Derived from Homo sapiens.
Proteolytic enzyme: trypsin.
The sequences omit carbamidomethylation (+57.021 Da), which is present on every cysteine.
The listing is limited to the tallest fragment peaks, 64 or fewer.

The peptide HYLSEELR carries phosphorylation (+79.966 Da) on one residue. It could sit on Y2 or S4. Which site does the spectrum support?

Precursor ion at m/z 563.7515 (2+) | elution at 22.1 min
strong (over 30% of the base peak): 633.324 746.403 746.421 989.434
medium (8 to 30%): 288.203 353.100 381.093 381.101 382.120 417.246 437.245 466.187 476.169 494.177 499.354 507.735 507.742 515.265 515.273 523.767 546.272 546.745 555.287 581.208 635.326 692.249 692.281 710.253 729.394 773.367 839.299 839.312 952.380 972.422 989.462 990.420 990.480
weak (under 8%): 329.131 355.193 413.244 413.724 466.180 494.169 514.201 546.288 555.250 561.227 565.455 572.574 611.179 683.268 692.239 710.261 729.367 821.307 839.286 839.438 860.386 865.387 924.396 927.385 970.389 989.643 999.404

The modification is placed on Y2, which gives HY[+79.9663]LSEELR. Localization to Y2 is in line with b(2) at 381.093, y(5) at 633.324 and y(6) at 746.403; localization to S4 is not.

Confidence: firm
Labelled peaks:
288.203  y(2)
353.100  a(2)
381.093  b(2)
417.246  y(3)
466.187  a(3)
476.169  b(3)-H2O
494.177  b(3)
546.288  y(4)
581.208  b(4)
633.324  y(5)
692.239  b(5)-H2O
710.253  b(5)
729.367  y(6)-NH3
746.403  y(6)
839.299  b(6)
952.380  b(7)
989.434  y(7)